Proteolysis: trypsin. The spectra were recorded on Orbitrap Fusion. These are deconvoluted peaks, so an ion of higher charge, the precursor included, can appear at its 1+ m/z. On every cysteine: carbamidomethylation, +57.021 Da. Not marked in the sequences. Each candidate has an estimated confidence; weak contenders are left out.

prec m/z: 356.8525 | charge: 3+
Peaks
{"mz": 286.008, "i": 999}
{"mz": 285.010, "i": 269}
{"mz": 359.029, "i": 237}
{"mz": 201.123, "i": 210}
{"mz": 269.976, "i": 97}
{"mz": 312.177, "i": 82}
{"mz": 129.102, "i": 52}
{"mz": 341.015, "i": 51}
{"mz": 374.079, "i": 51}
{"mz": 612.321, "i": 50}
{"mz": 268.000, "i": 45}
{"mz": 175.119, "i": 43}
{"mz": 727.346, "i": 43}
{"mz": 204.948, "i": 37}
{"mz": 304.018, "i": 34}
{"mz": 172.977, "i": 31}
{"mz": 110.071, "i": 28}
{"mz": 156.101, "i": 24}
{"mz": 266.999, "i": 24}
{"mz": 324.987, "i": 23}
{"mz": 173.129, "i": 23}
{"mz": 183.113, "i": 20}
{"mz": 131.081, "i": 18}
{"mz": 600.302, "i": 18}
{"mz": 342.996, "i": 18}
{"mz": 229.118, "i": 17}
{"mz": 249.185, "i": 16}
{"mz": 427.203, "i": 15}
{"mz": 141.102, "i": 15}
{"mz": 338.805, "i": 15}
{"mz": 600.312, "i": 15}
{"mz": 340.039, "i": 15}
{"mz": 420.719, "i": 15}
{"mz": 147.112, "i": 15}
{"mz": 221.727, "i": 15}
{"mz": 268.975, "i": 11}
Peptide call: DILDGKDHR (very strong, 99%)
Formula: C44H73N15O16
Monoisotopic mass: 1067.5360 Da
Precursor error: -0.3 ppm
Intensity explained: 19%
Bond coverage: 6 of 8
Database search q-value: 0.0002
Observed mass: 1067.536 Da
Residues the ladder does not order: D1-I2, G5-K6
Labelled peaks:
y1 175.119
y2 312.177
y3 427.203
y5 612.321
y6 727.346
y7²⁺ 420.719
b2 229.118
a2 201.123
immonium H 110.071